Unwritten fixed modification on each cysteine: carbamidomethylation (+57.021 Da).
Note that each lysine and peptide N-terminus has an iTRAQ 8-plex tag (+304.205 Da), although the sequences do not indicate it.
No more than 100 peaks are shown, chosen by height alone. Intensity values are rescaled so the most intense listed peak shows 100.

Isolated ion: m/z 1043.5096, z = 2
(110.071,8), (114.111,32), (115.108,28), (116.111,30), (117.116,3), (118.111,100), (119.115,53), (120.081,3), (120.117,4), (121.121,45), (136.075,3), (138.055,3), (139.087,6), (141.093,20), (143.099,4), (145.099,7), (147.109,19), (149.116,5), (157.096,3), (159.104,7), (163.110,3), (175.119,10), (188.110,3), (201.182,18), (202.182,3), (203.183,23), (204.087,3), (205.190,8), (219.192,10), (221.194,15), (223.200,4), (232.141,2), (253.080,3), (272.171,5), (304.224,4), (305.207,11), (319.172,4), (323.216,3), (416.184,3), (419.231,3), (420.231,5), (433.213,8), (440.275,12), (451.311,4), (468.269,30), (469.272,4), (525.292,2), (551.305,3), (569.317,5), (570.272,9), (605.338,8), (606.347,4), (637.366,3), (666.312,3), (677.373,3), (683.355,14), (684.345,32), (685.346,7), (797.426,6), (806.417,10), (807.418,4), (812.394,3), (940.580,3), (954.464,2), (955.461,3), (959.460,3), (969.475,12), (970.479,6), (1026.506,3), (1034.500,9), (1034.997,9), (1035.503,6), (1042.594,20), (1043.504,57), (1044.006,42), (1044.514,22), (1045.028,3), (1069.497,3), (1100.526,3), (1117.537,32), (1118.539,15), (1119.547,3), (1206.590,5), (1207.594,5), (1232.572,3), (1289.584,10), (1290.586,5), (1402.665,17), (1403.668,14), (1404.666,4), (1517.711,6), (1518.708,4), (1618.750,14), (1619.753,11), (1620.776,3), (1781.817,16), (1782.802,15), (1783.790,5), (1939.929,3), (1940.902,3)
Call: YTDLGDGTFELHNSGR [0.99]
PTMs: only the fixed ones; Share of listed intensity explained: 70%; Backbone bonds with an ion: 15 of 15; Taxon: Penaeus vannamei
Fragment matches:
175.119	y1+
232.141	y2+
319.172	y3+
433.213	y4+
570.272	y5+
683.355	y6+
812.394	y7+
959.460	y8+
1117.537	y10+
1232.572	y11+
1289.584	y12+
1402.665	y13+
1517.711	y14+
1618.750	y15+
468.269	b1+
569.317	b2+
684.345	b3+
797.426	b4+
969.475	b6+
1026.506	b7+
416.184	y4-NH3+
1100.526	y10-NH3+
551.305	b2-H2O+
440.275	a1+
1034.500	precursor-H2O++
1043.504	precursor++
110.071	H immonium
136.075	Y immonium
114.111	tag reporter
115.108	tag reporter
116.111	tag reporter
117.116	tag reporter
118.111	tag reporter
119.115	tag reporter
120.117	tag reporter
121.121	tag reporter
469.272	b1+ M+1
685.346	b3+ M+1
970.479	b6+ M+1
1034.997	precursor-H2O++ M+1
1035.503	precursor-H2O++ M+2
1044.006	precursor++ M+1
1044.514	precursor++ M+2
1118.539	y10+ M+1
1119.547	y10+ M+2
1290.586	y12+ M+1
1403.668	y13+ M+1
1404.666	y13+ M+2
1518.708	y14+ M+1
1619.753	y15+ M+1

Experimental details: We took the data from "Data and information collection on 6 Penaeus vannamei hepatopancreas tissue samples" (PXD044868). The specimen is from Penaeus vannamei. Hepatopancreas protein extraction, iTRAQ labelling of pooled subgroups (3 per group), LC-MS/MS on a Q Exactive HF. The peptides come from proteins digested with trypsin. Spectra from Q Exactive HF.